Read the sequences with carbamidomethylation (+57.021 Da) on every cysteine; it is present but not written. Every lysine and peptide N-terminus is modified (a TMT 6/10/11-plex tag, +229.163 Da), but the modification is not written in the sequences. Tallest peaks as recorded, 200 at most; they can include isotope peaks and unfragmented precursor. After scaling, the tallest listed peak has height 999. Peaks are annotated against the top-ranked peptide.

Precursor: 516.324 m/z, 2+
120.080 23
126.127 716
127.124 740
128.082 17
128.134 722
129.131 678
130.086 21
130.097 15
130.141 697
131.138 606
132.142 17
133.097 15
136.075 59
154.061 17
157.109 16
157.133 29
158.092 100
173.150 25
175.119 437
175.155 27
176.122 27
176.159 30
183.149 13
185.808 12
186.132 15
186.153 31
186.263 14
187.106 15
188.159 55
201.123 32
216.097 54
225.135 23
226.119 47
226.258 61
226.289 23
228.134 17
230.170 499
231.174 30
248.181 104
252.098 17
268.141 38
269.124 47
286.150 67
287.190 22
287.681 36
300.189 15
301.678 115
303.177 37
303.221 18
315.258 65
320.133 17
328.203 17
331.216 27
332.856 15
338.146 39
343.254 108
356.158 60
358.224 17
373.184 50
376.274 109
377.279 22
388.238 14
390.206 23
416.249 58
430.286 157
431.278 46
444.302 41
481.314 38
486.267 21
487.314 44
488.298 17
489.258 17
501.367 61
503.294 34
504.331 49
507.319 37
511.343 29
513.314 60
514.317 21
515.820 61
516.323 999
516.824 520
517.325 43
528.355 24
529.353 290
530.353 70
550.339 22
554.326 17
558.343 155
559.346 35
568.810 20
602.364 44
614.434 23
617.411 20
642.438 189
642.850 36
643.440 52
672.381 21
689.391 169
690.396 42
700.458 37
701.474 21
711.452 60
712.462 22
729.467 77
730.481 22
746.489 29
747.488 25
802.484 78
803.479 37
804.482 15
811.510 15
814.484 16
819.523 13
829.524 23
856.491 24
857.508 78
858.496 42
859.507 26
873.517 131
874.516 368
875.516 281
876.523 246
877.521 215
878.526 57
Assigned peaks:
tag reporter	126.13
tag reporter	127.12
tag reporter	128.13
tag reporter	129.13
tag reporter	130.14
tag reporter	131.14
tag reporter M+1	132.14
y1-H2O	157.11
y1-NH3	158.09
y1	175.12
y1 M+1	176.12
whole tag	230.17
whole tag M+1	231.17
y2-NH3	286.15
internal SVL	300.19
y2	303.18
a1	315.26
b1	343.25
y3-NH3	373.18
y3	390.21
b2	430.29
y4-NH3	486.27
y4	503.29
precursor-H2O 2+	507.32
b3-H2O	511.34
precursor 2+	516.32
precursor 2+ M+1	516.82
precursor 2+ M+2	517.33
b3	529.35
b3 M+1	530.35
y5	602.36
b4	642.44
b4 M+1	643.44
y6	689.39
y6 M+1	690.40
a5	701.47
b5-H2O	711.45
b5	729.47
Sequence: LSVLSQR
Certainty: 0.99
Next best: none
PTMs: only the fixed ones
Formula: C42[13C]4H83N12[15N]O13
Share of listed intensity explained: 67%
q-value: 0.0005
Source protein: Lysine-specific demethylase 5A (KDM5A, P29375)
Measured neutral mass: 1030.633 Da
Residues the ladder does not order: none

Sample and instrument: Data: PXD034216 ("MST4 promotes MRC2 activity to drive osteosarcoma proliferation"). The sample derives from Homo sapiens. Conditions of this sample: strain: SaOS-2; material: osteosarcoma cells; tmt mix: MST4 overexpression and empty vector control, three replicates each. Proteolysis: trypsin. Precursors were fragmented using HCD; instrument: Orbitrap Fusion.